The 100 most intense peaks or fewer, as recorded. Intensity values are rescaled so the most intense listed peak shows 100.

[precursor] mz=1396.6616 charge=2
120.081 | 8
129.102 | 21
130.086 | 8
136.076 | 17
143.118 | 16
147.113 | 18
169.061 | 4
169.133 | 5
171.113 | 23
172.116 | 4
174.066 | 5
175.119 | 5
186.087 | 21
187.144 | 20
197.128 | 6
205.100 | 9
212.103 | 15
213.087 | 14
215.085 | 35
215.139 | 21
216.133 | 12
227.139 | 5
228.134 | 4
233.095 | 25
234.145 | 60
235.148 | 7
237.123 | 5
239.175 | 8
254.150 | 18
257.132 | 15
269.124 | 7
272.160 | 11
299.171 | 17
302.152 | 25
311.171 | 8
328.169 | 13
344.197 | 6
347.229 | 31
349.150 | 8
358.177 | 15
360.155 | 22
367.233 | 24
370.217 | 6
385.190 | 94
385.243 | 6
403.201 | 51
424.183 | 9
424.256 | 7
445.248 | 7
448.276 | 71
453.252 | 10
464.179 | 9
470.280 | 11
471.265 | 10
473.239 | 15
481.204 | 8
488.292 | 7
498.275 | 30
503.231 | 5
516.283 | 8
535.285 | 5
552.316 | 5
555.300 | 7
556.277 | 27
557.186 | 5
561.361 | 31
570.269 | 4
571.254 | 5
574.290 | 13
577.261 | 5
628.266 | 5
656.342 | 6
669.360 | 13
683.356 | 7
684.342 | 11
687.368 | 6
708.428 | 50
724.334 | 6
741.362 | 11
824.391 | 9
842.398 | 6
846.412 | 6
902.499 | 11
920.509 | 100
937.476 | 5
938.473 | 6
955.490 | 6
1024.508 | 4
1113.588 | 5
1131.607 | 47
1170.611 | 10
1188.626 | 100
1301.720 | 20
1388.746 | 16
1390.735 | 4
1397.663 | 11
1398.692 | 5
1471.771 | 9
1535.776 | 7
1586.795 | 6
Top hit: GLMTIGQYDYDM[Oxidation]SLGPNPDFLTLSK
Certainty: 0.99
Formula: C124H190N28O41S2 | Calculated mass: 2791.3085 Da | Precursor error: +0.1 ppm | Intensity explained: 79% | From protein: Pyridoxal phosphate homeostasis protein (LOC118270756, A0A2H1WHM4) | Species: Spodoptera frugiperda
Matched peaks: 147.11 (y1), 234.15 (y2), 347.23 (y3), 448.28 (y4), 561.36 (y5), 708.43 (y6), 920.51 (y8), 1131.61 (y10), 1188.63 (y11), 1301.72 (y12), 1388.75 (y13), 1535.78 (y14), 171.11 (b2), 302.15 (b3), 403.20 (b4), 516.28 (b5), 129.10 (y1-H2O), 130.09 (y1-NH3), 216.13 (y2-H2O), 902.50 (y8-H2O), 1113.59 (y10-H2O), 1170.61 (y11-H2O), 1471.77 (y14-CH4SO), 1586.80 (y15-CH4SO), 385.19 (b4-H2O), 498.28 (b5-H2O), 555.30 (b6-H2O), 683.36 (b7-H2O), 684.34 (b7-NH3), 846.41 (b8-H2O), 143.12 (a2), 488.29 (a5), 186.09 (internal GQ), 187.14 (internal TI-CO), 197.13 (internal TI-H2O), 205.10 (internal MT-CO), 212.10 (internal PN), 213.09 (internal PD), 215.09 (internal MT-H2O), 215.14 (internal TI), 233.10 (internal MT), 254.15 (internal TIG-H2O), 269.12 (internal GPN), 272.16 (internal TIG), 299.17 (internal IGQ), 349.15 (internal GQY), 360.16 (internal PDF), 424.18 (internal PNPD), 464.18 (internal GQYD), 473.24 (internal PDFL), 557.19 (internal YDYD), 571.25 (internal PNPDF), 574.29 (internal PDFLT), 687.37 (internal PDFLTL), 120.08 (imm. F), 136.08 (imm. Y), 172.12 (b2 iso1), 235.15 (y2 iso1)

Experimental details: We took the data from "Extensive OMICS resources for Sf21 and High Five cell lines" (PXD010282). Organisms in this study: Spodoptera frugiperda and Trichoplusia ni. Recorded for this sample: strain: Sf21; material: cells; extract: tryptic peptides, high pH reversed-phase prefractionated; method: MaxQuant Andromeda peak list, HCD FTMS. The proteins had been digested by trypsin. Fragment peaks have been charge-reduced to 1+ wherever their charge could be determined.